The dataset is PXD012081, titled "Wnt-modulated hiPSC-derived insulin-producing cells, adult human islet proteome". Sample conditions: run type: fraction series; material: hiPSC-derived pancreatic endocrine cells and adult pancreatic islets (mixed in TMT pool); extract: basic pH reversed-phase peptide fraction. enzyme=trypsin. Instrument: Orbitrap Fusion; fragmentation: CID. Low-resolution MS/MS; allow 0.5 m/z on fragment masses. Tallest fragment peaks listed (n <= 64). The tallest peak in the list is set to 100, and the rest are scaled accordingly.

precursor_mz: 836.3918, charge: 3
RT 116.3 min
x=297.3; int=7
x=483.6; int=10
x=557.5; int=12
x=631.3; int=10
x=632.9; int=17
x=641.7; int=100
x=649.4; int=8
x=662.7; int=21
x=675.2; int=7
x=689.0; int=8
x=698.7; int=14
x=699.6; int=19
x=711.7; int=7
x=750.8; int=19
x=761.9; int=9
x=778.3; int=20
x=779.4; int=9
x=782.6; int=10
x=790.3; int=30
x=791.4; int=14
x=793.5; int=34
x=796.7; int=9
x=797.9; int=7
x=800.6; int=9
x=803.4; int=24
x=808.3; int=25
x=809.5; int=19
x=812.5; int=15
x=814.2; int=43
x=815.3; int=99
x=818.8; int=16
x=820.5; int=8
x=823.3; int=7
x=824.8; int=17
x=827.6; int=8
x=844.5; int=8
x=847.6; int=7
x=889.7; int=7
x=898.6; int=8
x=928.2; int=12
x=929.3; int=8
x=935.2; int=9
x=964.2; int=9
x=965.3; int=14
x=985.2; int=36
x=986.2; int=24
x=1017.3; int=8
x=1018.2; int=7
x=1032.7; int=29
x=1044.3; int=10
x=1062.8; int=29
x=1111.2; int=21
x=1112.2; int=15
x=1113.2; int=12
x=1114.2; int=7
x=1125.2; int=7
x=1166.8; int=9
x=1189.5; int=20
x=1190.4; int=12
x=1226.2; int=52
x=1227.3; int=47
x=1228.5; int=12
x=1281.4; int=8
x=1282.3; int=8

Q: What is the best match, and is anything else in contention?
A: [TMT6plex]-C[Carbamidomethyl]IQM[Oxidation]WFDPAQGNPNEEVAR, 99%

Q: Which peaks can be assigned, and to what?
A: 557.5 -> y10++; 631.3 -> b3; 641.7 -> y12++; 698.7 -> y13++; 761.9 -> b10++; 778.3 -> b4; 779.4 -> b4 M+1; 790.3 -> b11++; 814.2 -> y7; 847.6 -> b12++; 928.2 -> y8; 929.3 -> y8 M+1; 964.2 -> b5; 985.2 -> y9; 986.2 -> y9 M+1; 1017.3 -> b15++; 1111.2 -> b6; 1112.2 -> b6 M+1; 1166.8 -> b18++; 1226.2 -> b7; 1227.3 -> b7 M+1; 1281.4 -> y12; 1282.3 -> y12 M+1

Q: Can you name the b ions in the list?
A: b3, b4, b5, b6, b7, b10, b11, b12, b15 and b18.

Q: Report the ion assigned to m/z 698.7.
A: m/z 698.7 represents y13++, namely the last 13 residues (DPAQGNPNEEVAR), charge 2+.

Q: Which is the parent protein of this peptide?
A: Folate receptor alpha (FOLR1, P15328), residues 209 to 227.